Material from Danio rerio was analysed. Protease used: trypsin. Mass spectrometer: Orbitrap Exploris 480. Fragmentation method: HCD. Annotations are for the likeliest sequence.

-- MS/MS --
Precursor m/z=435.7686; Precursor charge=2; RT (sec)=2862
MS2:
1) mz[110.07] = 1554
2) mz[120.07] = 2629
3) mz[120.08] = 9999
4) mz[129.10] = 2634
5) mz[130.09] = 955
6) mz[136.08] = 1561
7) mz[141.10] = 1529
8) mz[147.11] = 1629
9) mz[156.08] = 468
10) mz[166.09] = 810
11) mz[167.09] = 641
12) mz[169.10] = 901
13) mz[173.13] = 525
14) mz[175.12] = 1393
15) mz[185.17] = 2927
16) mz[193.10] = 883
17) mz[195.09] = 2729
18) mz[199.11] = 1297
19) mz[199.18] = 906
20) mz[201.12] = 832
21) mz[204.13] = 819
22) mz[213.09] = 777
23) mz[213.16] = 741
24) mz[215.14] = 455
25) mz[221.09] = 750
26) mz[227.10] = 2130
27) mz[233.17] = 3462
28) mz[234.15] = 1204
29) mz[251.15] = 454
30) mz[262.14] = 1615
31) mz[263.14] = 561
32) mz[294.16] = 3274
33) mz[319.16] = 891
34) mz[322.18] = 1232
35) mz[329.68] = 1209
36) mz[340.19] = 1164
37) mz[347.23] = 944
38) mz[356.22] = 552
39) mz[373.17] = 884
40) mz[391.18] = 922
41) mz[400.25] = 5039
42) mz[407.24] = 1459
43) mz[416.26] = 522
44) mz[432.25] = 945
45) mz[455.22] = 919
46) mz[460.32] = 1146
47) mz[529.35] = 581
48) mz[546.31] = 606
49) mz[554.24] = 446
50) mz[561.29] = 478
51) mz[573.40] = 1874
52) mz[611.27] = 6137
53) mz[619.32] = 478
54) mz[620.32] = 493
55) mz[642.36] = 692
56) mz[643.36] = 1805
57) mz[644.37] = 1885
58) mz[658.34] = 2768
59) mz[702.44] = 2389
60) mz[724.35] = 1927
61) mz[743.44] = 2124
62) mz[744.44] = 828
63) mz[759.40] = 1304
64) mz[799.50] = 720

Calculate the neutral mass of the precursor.
869.523 Da, from (m/z − 1.00728) × 2.

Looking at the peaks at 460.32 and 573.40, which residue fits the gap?
The spacing comes out at 113.08. That corresponds to leucine or isoleucine (L/I), residue mass 113.08.

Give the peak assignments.
400.25 -> y(7)++ | 129.10 -> y(1)-H2O | 702.44 -> y(6) | 573.40 -> y(5) | 147.11 -> y(1) | 141.10 -> a(2) | 234.15 -> y(2) | 460.32 -> y(4) | 130.09 -> y(1)-NH3 | 347.23 -> y(3) | 169.10 -> b(2) | 799.50 -> y(7)

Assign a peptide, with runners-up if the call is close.
APEIILSK - secure, 99%

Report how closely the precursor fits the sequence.
The calculated m/z comes out at 435.7684, for an error of +0.5 ppm.

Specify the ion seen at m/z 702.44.
The peak at m/z 702.44 comes from y(6), that is, the last 6 residues (EIILSK), charge 1+.

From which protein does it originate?
Protein kinase, cAMP-dependent, catalytic, beta a isoform X1 (prkacba, A0AC58GPM4), residues 321 to 328; it is shared, with other genes numbering 3.